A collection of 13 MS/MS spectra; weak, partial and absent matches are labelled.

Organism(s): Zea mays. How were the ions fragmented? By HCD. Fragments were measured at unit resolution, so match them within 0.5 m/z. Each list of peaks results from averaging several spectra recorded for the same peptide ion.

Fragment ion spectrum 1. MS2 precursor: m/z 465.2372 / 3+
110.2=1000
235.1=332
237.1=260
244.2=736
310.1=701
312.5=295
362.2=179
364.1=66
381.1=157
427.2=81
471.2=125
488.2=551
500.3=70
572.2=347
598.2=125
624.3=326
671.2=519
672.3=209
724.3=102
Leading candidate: GDHVYVVHPSAGR
Confidence: 90%
Chemical formula: C61H92N20O18
Monoisotopic mass: 1392.6898 Da
Share of listed intensity explained: 72%
Fragment assignments:
- y5^2+, 244.2
- y6 +H, 624.3
- y6^2+, 312.5
- y7^2+ +V, 362.2
- b3 +GDH, 310.1
- b5 +VY, 572.2
- b6 +V, 671.2
- a4, 381.1
- imm. H, 110.2
- b6 M+1, 672.3

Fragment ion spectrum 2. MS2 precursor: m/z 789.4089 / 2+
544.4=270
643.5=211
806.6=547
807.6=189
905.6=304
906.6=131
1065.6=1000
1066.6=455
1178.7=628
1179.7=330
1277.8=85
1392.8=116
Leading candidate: GQDVIC[Carbamidomethyl]VYVAIGQR
Confidence: 99%
Chemical formula: C68H112N20O21S
Monoisotopic mass: 1576.8032 Da
Share of listed intensity explained: 100%
Species: Zea mays
Fragment assignments:
- y5, 544.4
- y6 +V, 643.5
- y7 +Y, 806.6
- y8 +V, 905.6
- y9 +C[Carbamidomethyl], 1065.6
- y10 +I, 1178.7
- y11 +V, 1277.8
- y12 +D, 1392.8
- y7 M+1, 807.6
- y8 M+1, 906.6
- y9 M+1, 1066.6
- y10 M+1, 1179.7

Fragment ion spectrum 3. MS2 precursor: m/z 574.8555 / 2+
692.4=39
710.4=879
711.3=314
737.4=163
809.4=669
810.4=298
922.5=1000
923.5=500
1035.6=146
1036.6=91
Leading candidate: ILLVTYGTLR
Confidence: 90%
Chemical formula: C54H93N13O14
Monoisotopic mass: 1147.6965 Da
Share of listed intensity explained: 96%
Fragment assignments:
- y6, 710.4
- y7 +V, 809.4
- y8 +L, 922.5
- y9 +L, 1035.6
- y6-18, 692.4
- y6 M+1, 711.3
- y7 M+1, 810.4
- y8 M+1, 923.5
- y9 M+1, 1036.6

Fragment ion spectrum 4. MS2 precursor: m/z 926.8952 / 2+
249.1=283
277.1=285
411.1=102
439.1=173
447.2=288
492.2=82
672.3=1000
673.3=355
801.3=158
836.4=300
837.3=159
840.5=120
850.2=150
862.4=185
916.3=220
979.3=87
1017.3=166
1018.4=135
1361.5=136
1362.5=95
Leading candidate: FENTDDNTDEPGANVSK
Confidence: 90%
Chemical formula: C75H113N21O34
Monoisotopic mass: 1851.7759 Da
Share of listed intensity explained: 82%
Fragment assignments:
- y4, 447.2
- y7 +PGA, 672.3
- y8 +E, 801.3
- y9 +D, 916.3
- y10 +T, 1017.3
- y13 +DDN, 1361.5
- b2 +FE, 277.1
- b4 +NT, 492.2
- b7 +DDN, 836.4
- a2, 249.1
- y7 M+1, 673.3
- b7 M+1, 837.3
- y10 M+1, 1018.4
- y13 M+1, 1362.5

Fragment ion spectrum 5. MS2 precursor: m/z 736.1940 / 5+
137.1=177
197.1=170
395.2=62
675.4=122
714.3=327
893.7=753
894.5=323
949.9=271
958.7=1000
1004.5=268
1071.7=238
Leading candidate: KIPVLLHDGRPVC[Carbamidomethyl]ESLVILEYLEEAFPEASPR
Confidence: 60%
Fragment assignments:
- b19^3+, 714.3

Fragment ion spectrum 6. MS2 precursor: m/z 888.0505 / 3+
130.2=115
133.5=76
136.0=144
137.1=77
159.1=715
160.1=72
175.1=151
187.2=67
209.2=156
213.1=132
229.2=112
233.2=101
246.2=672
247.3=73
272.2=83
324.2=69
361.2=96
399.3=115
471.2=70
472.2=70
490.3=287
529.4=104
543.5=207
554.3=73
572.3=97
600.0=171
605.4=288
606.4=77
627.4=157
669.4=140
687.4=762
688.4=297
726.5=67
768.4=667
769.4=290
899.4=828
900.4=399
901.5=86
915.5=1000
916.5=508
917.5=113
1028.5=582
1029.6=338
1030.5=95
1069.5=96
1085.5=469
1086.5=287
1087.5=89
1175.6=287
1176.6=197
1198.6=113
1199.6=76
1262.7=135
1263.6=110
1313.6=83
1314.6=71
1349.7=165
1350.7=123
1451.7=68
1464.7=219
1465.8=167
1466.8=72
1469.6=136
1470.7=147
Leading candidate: HADFTDPDWLDSSFLFYDEDAR
Confidence: 99%
Chemical formula: C121H160N28O41
Monoisotopic mass: 2661.1296 Da
Share of listed intensity explained: 84%
Fragment assignments:
- y1 +R, 175.1
- y2 +A, 246.2
- y3 +D, 361.2
- y4 +E, 490.3
- y5 +D, 605.4
- y6 +Y, 768.4
- y7 +F, 915.5
- y8 +L, 1028.5
- y9 +F, 1175.6
- y10 +S, 1262.7
- y11 +S, 1349.7
- y12 +D, 1464.7
- b2 +HA, 209.2
- b3 +D, 324.2
- b4 +F, 471.2
- b5 +T, 572.3
- b6 +D, 687.4
- b8 +PD, 899.4
- b9 +W, 1085.5
- b9^2+, 543.5
- b10 +L, 1198.6
- b10^2+, 600.0
- b11 +D, 1313.6
- y2-17, 229.2
- y4-18, 472.2
- b5-18, 554.3
- b6-18, 669.4
- b13-18, 1469.6
- imm. Y, 136.0
- imm. W, 159.1
- y5 M+1, 606.4
- b6 M+1, 688.4
- y6 M+1, 769.4
- b8 M+1, 900.4
- y7 M+1, 916.5
- b9 M+1, 1086.5
- y9 M+1, 1176.6
- b10 M+1, 1199.6
- y10 M+1, 1263.6
- b11 M+1, 1314.6
- y11 M+1, 1350.7
- y12 M+1, 1465.8
- b13-18 M+1, 1470.7

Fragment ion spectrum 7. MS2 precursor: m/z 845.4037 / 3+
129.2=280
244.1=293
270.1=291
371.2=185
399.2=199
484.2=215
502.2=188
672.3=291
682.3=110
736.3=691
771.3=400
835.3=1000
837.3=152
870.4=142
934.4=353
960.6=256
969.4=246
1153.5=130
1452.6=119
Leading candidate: GLVETDPEGALAGFDQVVSM[Oxidation]EPEK
Confidence: 90%
Chemical formula: C109H172N26O41S
Monoisotopic mass: 2533.1894 Da
Share of listed intensity explained: 79%
Fragment assignments:
- y4, 502.2
- y6 +SM[Oxidation], 736.3
- y7 +V, 835.3
- y8 +V, 934.4
- y13, 1452.6
- y18^2+, 960.6
- b3 +GLV, 270.1
- b4 +E, 399.2
- b10, 969.4
- b12 +LA, 1153.5
- y1-18, 129.2
- y4-18, 484.2
- y12-18^2+, 682.3
- a4, 371.2
- a9, 870.4

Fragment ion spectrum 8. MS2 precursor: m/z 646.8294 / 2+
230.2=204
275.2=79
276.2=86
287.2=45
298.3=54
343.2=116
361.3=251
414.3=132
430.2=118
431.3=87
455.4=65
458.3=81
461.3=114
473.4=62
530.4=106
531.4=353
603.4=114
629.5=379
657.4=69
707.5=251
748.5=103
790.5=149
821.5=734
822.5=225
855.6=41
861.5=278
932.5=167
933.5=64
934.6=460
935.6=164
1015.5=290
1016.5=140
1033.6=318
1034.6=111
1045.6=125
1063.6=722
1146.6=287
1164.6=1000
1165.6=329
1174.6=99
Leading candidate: KTEINC[Carbamidomethyl]DATLK
Confidence: 99%
Chemical formula: C53H93N15O20S
Monoisotopic mass: 1291.6442 Da
Share of listed intensity explained: 75%
Fragment assignments:
- y3 +TLK, 361.3
- y6 +C[Carbamidomethyl]DA, 707.5
- y7 +N, 821.5
- y8 +I, 934.6
- y9 +E, 1063.6
- y10 +T, 1164.6
- b2 +KT, 230.2
- b7, 861.5
- b8 +A, 932.5
- b9 +T, 1033.6
- b10 +L, 1146.6
- y3-18, 343.2
- y4-18, 414.3
- y5-17, 530.4
- y9-18, 1045.6
- b4-17, 455.4
- b9-18, 1015.5
- y7 M+1, 822.5
- b8 M+1, 933.5
- y8 M+1, 935.6
- b9 M+1, 1034.6
- y10 M+1, 1165.6

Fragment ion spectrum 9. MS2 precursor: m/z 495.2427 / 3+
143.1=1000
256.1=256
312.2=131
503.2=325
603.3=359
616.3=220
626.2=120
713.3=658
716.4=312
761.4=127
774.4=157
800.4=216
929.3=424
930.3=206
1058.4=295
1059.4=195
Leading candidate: GLAAIESESENAHR
Confidence: 90%
Chemical formula: C60H98N20O24
Monoisotopic mass: 1482.7063 Da
Share of listed intensity explained: 61%
Fragment assignments:
- y2 +HR, 312.2
- y5 +ENA, 626.2
- y6 +S, 713.3
- y8 +SE, 929.3
- y9 +E, 1058.4
- a2, 143.1
- y8 M+1, 930.3
- y9 M+1, 1059.4

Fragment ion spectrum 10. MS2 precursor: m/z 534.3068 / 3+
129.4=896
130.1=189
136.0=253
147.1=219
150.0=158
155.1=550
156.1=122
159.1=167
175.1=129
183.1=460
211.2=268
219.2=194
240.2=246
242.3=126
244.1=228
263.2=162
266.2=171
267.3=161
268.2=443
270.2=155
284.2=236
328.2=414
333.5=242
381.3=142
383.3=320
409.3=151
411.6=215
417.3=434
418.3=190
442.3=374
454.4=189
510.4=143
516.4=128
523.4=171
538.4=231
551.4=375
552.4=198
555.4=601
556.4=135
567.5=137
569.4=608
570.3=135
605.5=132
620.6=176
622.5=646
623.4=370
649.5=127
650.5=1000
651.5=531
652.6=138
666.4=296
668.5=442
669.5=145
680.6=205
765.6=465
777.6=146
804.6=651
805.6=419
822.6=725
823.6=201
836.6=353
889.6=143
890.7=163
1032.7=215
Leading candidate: KLPDDPLGPILSAHK
Confidence: 99%
Chemical formula: C73H121N19O21
Monoisotopic mass: 1599.8984 Da
Share of listed intensity explained: 42%
Fragment assignments:
- y1 +K, 147.1
- y2 +H, 284.2
- y4 +SA, 442.3
- y5 +L, 555.4
- y6 +I, 668.5
- y7 +P, 765.6
- y7^2+, 383.3
- y8 +G, 822.6
- y10 +PL, 1032.7
- y13^2+ +PDD, 680.6
- b2 +KL, 242.3
- b4 +PD, 454.4
- b5 +D, 569.4
- b6 +P, 666.4
- b8 +LG, 836.6
- y2-18, 266.2
- y5-17, 538.4
- b5-18, 551.4
- b7-18^2+, 381.3
- b13-18^2+ or y6-18, 650.5
- y5 M+1, 556.4
- b5 M+1, 570.3
- y6 M+1, 669.5
- y8 M+1, 823.6

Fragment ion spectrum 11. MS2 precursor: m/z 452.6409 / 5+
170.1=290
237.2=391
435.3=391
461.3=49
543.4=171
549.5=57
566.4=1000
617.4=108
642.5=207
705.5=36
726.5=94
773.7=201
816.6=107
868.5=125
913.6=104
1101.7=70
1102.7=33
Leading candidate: GWVHYAIHRPEPHIMLFR
Confidence: 90%
Chemical formula: C107H155N31O22S
Monoisotopic mass: 2258.1684 Da
Share of listed intensity explained: 56%
Fragment assignments:
- y3 +LFR, 435.3
- y4 +M, 566.4
- y6 +HI, 816.6
- y7 +P, 913.6
- y12^2+, 773.7
- y17^2+, 1101.7
- y4-17, 549.5

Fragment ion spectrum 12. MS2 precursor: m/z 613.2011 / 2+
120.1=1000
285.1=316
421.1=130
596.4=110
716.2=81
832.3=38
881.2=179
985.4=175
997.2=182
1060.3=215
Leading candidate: HM[Oxidation]AEDDDDDF
Confidence: 60%
Fragment assignments:
- b2 +HM[Oxidation], 285.1
- b9, 1060.3
- imm. F, 120.1

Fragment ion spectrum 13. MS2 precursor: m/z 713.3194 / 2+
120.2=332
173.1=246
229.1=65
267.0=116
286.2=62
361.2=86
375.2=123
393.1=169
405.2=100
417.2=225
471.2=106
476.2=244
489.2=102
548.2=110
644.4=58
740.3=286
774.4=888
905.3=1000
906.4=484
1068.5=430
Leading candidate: GANDYMLDEIER
Confidence: 90%
Chemical formula: C59H92N16O23S
Monoisotopic mass: 1424.6242 Da
Share of listed intensity explained: 60%
Fragment assignments:
- y3 +IER, 417.2
- y6 +LDE, 774.4
- y7 +M, 905.3
- y8 +Y, 1068.5
- y2-18, 286.2
- y5-17, 644.4
- y7 M+1, 906.4